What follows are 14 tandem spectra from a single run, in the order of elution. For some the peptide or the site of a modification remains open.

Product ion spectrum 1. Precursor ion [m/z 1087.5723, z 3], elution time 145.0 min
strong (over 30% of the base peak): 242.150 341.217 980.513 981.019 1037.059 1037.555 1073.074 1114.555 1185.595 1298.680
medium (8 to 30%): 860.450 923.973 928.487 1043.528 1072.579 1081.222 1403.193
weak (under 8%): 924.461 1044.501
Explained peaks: 928.487 (y9), 1043.528 (y10 +D), 1114.555 (y11 +A), 1185.595 (y12 +A), 1298.680 (y13 +I), 242.150 (b2 +LQ), 341.217 (b3 +V), 923.973 (b16++), 980.513 (b17++ +L), 1037.059 (b18++ +I), 1072.579 (b19++ +A), 981.019 (b17++ M+1), 1037.555 (b18++ M+1), 1073.074 (b19++ M+1)
Top candidate: LQVIVDHALKGEHYDQLIAADNAAGNQVVR with an M+3 precursor [likely, 75%]; or IQVIVDHALKGEHYDQLIAADNAAGNQVVR with an M+3 precursor [long shot, 10%]

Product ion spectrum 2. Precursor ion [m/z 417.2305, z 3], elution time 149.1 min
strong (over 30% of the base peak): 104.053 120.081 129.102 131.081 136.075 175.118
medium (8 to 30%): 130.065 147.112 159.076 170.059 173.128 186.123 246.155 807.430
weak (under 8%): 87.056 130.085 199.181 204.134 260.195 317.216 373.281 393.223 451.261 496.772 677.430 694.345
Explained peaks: 147.112 (y1 +K), 204.134 (y2 +G), 317.216 (y3 +L), 694.345 (y6 +FN(+0.98)D), 807.430 (y7 +L), 496.772 (y9++ +GK), 159.076 (b2 +SA), 129.102 (y1-H2O), 130.085 (y1-NH3), 186.123 (y2-H2O), 131.081 (a2), 120.081 (immonium F)
Top candidate: SAVGKLFN(+0.98)DLGK [very likely, 95%]
Error: -1.4 ppm
Species: Pseudomonas putida
Stretches of unproven order: S1-A2, G4-K5, F7-D9

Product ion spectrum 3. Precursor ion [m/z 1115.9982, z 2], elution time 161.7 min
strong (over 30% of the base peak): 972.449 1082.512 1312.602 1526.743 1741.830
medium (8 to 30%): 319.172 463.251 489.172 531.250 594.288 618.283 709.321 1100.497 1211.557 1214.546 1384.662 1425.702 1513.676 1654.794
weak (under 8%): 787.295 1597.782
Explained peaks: 463.251 (y4), 594.288 (y5 +M), 709.321 (y6 +D), 1082.512 (y9 +PYI), 1211.557 (y10 +E), 1312.602 (y11 +T), 1425.702 (y12 +L), 1526.743 (y13 +T), 1597.782 (y14 +A), 1654.794 (y15 +G), 1741.830 (y16 +S), 489.172 (b5), 787.295 (b9-H2O)
Top candidate: DGMNASGATLTEPYIDMTTNK with an M+1 precursor [near certain, 98%]
Species: Pseudomonas putida
Stretches of unproven order: D1-A5, P13-I15, T18-K21

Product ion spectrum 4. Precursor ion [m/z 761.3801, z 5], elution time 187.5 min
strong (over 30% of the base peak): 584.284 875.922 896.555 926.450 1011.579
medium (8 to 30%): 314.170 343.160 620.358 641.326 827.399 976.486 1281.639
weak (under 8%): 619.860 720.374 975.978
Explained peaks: 720.374 (y7), 827.399 (y15++), 875.922 (y16++ +P), 584.284 (y16+++), 975.978 (y18++ +VT), 314.170 (b3 +AEL), 343.160 (internal-DLGG), 976.486 (y18++ M+1)
Top candidate: AELAPVEADRTVDLGGAWVTPGLIDC(+57.02)HTHAVFGGNR with an M+1 precursor [toss-up, 50%]; or AELAPVDADRTVDLGGAWITPGLIDC(+57.02)HTHAVFGGNR with an M+1 precursor [long shot, 10%]; or anything else [toss-up, 40%]

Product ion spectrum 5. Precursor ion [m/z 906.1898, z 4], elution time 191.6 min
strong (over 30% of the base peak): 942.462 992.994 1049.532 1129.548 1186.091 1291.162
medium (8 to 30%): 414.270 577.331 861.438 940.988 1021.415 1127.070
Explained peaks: 414.270 (y4), 577.331 (y5 +Y), 942.462 (y16++), 992.994 (y17++ +T), 1049.532 (y18++ +L), 1129.548 (y19++ +C(+57.02)), 1186.091 (y20++ +L), 1291.162 (y22++ +PL), 1021.415 (b9-H2O)
Top candidate: QYQDTQSSTPLLC(+57.02)LTPTRYDISC(+57.02)QSVYGPLK with an M+2 precursor [very likely, 85%]; or anything else [long shot, 15%]
Species: Pseudomonas putida
Stretches of unproven order: Q1-T9, P10-L11, P16-V26, G28-K31

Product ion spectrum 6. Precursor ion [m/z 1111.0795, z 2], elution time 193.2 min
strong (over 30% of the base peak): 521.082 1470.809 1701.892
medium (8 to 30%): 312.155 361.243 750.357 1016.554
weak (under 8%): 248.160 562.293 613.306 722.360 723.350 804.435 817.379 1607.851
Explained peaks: 248.160 (y2 +TK), 361.243 (y3 +L), 1470.809 (y14), 1607.851 (y15 +H), 804.435 (y15++), 1016.554 (y19++), 613.306 (b6), 750.357 (b7 +H), 817.379 (b16++), 722.360 (a7), 312.155 (internal-PVD)
Top candidate: GMPVDIHPEEGVSGVELILTK with an M+1 precursor [very likely, 90%]
Species: Pseudomonas putida
Stretches of unproven order: G1-M2, P3-I6, P8-E16, T20-K21

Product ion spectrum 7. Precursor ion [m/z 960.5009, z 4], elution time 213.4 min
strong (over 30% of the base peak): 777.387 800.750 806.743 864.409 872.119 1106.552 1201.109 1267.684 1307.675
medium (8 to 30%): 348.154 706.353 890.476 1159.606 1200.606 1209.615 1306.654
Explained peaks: 706.353 (y6), 777.387 (y7 +A), 890.476 (y8 +L), 1106.552 (y10 +SE), 1306.654 (y12 +TV), 1209.615 (b22++), 806.743 (b22+++), 1200.606 (b22-H2O++), 1201.109 (b22-NH3++), 1307.675 (b24-H2O++)
Top candidate: RNQHGFQNPTGPVIRDVTIGETITVSELANQMSVK with an M+2 precursor [toss-up, 60%]; or anything else [toss-up, 40%]

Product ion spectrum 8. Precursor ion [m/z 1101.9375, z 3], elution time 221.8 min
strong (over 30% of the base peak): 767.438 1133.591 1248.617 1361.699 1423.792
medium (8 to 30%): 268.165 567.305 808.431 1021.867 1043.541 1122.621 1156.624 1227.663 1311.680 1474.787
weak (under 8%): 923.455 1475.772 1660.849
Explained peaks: 1043.541 (y10), 1156.624 (y11 +L), 1227.663 (y12 +A), 1423.792 (y14 +PV), 1122.621 (b11)
Top candidate: AVDISHLTIATPVAVSSTNPVALELNGAEAIAR with an M+3 precursor [toss-up, 55%]; or anything else [toss-up, 45%]

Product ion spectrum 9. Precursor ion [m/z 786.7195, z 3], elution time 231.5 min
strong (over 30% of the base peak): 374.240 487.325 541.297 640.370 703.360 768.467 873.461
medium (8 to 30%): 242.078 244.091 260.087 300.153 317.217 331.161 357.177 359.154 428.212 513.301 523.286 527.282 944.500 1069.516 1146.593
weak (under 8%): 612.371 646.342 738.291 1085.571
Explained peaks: 317.217 (y3 +VAK), 646.342 (y6 +AEE), 703.360 (y7 +G), 873.461 (y9 +GI), 944.500 (y10 +A), 1146.593 (y12 +TT), 260.087 (b3 +DSG), 359.154 (b4 +V), 738.291 (b7 +TDY), 242.078 (b3-H2O), 331.161 (a4), 300.153 (internal-EVA)
Top candidate: DSGVTDYVGGFITTAGIGAEEVAK with an M+1 precursor [very likely, 85%]; or anything else [long shot, 15%]
Species: Pseudomonas putida
Stretches of unproven order: D1-G3, T5-Y7, V8-I12, G16-I17, A19-E21, V22-K24

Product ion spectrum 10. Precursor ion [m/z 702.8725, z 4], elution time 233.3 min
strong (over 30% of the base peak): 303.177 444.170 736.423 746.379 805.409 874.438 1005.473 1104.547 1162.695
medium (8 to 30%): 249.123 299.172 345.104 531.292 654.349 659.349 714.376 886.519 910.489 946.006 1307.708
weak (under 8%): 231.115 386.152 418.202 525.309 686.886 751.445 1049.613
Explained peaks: 303.177 (y2 +QR), 418.202 (y3 +D), 531.292 (y4 +L), 659.349 (y5 +Q), 746.379 (y6 +S), 874.438 (y7 +Q), 1005.473 (y8 +M), 1104.547 (y9 +V), 299.172 (b3 +AVQ), 1049.613 (b10), 525.309 (b10++), 1162.695 (b11 +I), 231.115 (internal-VM), 345.104 (internal-DND), 444.170 (internal-VDND)
Top candidate: AVQPLDRVVAIVDNDVVMQSQLDQR [toss-up, 45%]; or AVQPIDRVVAIVDNDVVMQSQLDQR [toss-up, 45%]

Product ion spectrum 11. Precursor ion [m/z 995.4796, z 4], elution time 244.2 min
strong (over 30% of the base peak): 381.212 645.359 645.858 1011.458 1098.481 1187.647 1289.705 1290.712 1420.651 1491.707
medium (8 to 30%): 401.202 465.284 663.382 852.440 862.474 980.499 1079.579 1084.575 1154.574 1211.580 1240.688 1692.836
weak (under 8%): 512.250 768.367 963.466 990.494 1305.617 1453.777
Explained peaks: 381.212 (y3 +YAK), 512.250 (y4 +M), 768.367 (y6 +QQ), 1011.458 (y8 +NE), 1098.481 (y9 +S), 1211.580 (y10 +L), 862.474 (b9), 963.466 (b19++), 1154.574 (b23-NH3++), 401.202 (internal-ASLE), 465.284 (internal-PKPAA)
Top candidate: AQPKPAAPTPDFDSSQLSSQIASLEAELSNEQQMYAK with an M+1 precursor [toss-up, 40%]; or PQPKPAAATPDFDSSQLSSQIASLEAELSNEQQMYAK with an M+1 precursor [long shot, 15%]; or anything else [toss-up, 45%]

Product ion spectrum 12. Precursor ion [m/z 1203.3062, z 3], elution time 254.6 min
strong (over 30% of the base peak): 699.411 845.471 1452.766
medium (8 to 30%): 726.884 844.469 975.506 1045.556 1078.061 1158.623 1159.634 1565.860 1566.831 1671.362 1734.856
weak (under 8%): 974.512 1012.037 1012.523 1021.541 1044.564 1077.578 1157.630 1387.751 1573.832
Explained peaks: 699.411 (y6), 1452.766 (y13), 726.884 (y13++), 1565.860 (y14 +I), 1077.578 (b20++), 1012.037 (b19-H2O++), 1012.523 (b19-NH3++), 1387.751 (b26-H2O++)
Top candidate: HKLAISTLEDLAEGSFQTVIPEIDAIDPAKVER with an M+2 precursor [toss-up, 55%]; or anything else [toss-up, 45%]

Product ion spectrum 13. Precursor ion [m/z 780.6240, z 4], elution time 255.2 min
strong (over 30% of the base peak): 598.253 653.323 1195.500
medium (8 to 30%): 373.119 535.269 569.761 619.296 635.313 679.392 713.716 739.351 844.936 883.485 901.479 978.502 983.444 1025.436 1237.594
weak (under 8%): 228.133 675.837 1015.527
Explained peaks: 535.269 (y4), 739.351 (y6 +GF), 1195.500 (y10), 598.253 (y10++), 653.323 (b6), 1025.436 (b9 +PC(+57.02)D), 569.761 (b10++ +L), 1237.594 (b11 +V), 619.296 (b11++), 675.837 (b12++ +I), 635.313 (b6-H2O), 373.119 (internal-PC(+57.02)D)
Top candidate: HALETTPC(+57.02)DLVILDVMLPDEDGFSLC(+57.02)R with an M+3 precursor [very likely, 90%]
Species: Pseudomonas putida
Stretches of unproven order: H1-T6, P7-D9, L13-L17, P18-D21, G22-F23, S24-R27

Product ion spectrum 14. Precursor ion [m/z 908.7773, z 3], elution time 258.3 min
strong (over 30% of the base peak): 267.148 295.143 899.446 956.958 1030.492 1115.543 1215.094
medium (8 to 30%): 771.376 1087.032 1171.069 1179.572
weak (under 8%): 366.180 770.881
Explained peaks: 770.881 (y15++), 899.446 (y18++ +GSL), 956.958 (y19++ +D), 1030.492 (y20++ +F), 1087.032 (y21++ +L), 1115.543 (y22++ +G), 1179.572 (y23++ +Q), 1215.094 (y24++ +A), 295.143 (b2 +FF), 366.180 (b3 +A), 1171.069 (y23-NH3++), 267.148 (a2), 771.376 (y15++ M+1)
Top candidate: FFAQGLFDGSLGFGGEESAGASFLRR with an M+1 precursor [very likely, 90%]
Species: Pseudomonas putida
Stretches of unproven order: G9-L11, G12-R26

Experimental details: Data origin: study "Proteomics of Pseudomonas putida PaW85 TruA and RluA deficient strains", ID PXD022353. The origin of the sample is Pseudomonas putida KT2440. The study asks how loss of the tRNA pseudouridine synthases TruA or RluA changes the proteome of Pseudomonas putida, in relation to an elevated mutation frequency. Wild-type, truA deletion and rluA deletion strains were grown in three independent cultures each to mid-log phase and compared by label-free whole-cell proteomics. Sample conditions: strain: PaW85 (KT2440 isogenic); material: whole cells; genotype: rluA deletion; medium: M9 glucose + casamino acids; time: mid-log phase. The protein sample was treated with trypsin for digestion. The instrument in this experiment was LTQ Orbitrap XL.